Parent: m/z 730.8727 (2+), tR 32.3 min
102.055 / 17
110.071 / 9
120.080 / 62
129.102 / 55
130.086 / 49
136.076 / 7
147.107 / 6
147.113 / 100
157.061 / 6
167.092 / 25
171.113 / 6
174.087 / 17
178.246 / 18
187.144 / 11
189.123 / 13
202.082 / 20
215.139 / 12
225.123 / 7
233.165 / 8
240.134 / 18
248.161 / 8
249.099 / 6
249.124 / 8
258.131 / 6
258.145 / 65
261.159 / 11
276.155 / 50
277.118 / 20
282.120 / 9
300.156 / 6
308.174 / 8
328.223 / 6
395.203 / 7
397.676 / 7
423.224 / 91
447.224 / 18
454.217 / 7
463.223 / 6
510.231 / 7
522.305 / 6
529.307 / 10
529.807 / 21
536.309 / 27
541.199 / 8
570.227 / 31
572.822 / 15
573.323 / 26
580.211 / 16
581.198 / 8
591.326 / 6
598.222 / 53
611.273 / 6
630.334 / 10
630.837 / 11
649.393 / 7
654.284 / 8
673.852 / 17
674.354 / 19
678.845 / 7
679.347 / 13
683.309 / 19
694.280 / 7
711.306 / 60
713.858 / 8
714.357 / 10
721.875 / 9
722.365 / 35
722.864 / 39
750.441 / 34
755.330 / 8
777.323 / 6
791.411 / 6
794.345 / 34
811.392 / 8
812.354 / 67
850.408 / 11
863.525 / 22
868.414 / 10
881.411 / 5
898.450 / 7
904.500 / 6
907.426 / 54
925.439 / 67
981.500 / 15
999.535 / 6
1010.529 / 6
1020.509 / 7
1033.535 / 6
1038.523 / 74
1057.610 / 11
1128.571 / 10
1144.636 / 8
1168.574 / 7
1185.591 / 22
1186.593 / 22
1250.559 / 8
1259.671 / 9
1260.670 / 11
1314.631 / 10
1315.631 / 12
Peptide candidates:
1. NSDSH(cam)ITIIFEK: 90%
PTMs: carbamidomethylation on H5
Elemental formula: C64H101N17O22
Calculated monoisotopic mass: 1459.7307 Da
Intensity explained: 80%
Bonds covered: 11 of 11
Measured neutral mass: 1459.731 Da
Stretches of unproven order: none
What each peak is: 102.055: E immonium | 110.071: H immonium | 120.080: F immonium | 129.102: y1-H2O | 130.086: y1-NH3 | 147.113: y1 | 174.087: a2 | 187.144: int(IT-CO) | 202.082: b2 | 215.139: int(IT) | 233.165: int(IF-CO) | 249.124: int(FE-CO) | 258.145: y2-H2O | 261.159: int(IF) | 276.155: y2 | 277.118: int(FE) | 282.120: int(SH(cam)) | 308.174: int(H(cam)I) | 328.223: int(ITI) | 395.203: int(SH(cam)I) | 397.676: b7-H2O^2+ | 423.224: y3 | 454.217: b8-H2O^2+ | 463.223: b8^2+ | 510.231: int(DSH(cam)I) | 522.305: int(H(cam)ITI) | 529.307: y8^2+ | 536.309: y4 | 570.227: a5 | 572.822: y9^2+ | 580.211: b5-H2O | 581.198: b5-NH3 | 598.222: b5 | 630.334: y10^2+ | 630.837: y10^2+ isotope | 649.393: y5 | 673.852: y11^2+ | 674.354: y11^2+ isotope | 683.309: a6 | 694.280: b6-NH3 | 711.306: b6 | 721.875: p-H2O^2+ | 722.365: p-NH3^2+ | 722.864: p-NH3^2+ isotope | 750.441: y6 | 794.345: b7-H2O | 812.354: b7 | 863.525: y7 | 907.426: b8-H2O | 925.439: b8 | 1010.529: a9 | 1020.509: b9-H2O | 1038.523: b9 | 1057.610: y8 | 1144.636: y9 | 1168.574: b10-NH3 | 1185.591: b10 | 1186.593: b10 isotope | 1259.671: y10 | 1260.670: y10 isotope | 1314.631: b11 | 1315.631: b11 isotope

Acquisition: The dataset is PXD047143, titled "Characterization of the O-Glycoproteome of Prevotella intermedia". The sample under study is from Prevotella intermedia ATCC 25611 = DSM 20706. Sample conditions: strain: ATCC 25611. Proteolysis: trypsin. Data were collected on Orbitrap Fusion Lumos.